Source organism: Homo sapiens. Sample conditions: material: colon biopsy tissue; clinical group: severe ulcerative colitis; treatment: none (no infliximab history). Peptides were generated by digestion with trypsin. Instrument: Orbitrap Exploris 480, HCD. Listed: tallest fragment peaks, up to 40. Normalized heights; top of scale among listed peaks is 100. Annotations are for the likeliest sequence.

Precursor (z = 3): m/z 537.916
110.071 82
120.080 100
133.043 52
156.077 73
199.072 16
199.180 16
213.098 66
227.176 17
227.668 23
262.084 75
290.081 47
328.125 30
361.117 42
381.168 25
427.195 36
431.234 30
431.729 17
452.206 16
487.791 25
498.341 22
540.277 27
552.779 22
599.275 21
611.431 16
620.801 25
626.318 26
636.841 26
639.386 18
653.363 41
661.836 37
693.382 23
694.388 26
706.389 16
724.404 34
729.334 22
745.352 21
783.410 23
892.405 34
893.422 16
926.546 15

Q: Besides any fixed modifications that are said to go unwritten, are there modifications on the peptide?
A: Yes, this peptide has carbamidomethylation on C1.

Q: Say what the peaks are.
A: y1+ = 156.08, y2+ = 213.10, y3+ = 328.13, y4+ = 427.20, y5+ = 540.28, y6+ = 653.36, y7+ = 724.40, y8++ = 431.23, y10++ = 552.78, y11++ = 626.32, y12++ = 661.84, b2+ = 290.08, b3+ = 361.12, y7-H2O+ = 706.39, a1+ = 133.04, a2+ = 262.08, int II-CO = 199.18, int II = 227.18, int GWH = 381.17, int GWHA = 452.21, H immonium = 110.07, F immonium = 120.08

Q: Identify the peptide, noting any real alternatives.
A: C[Carbamidomethyl]EAFGWHAIIVDGH (prob. 0.99)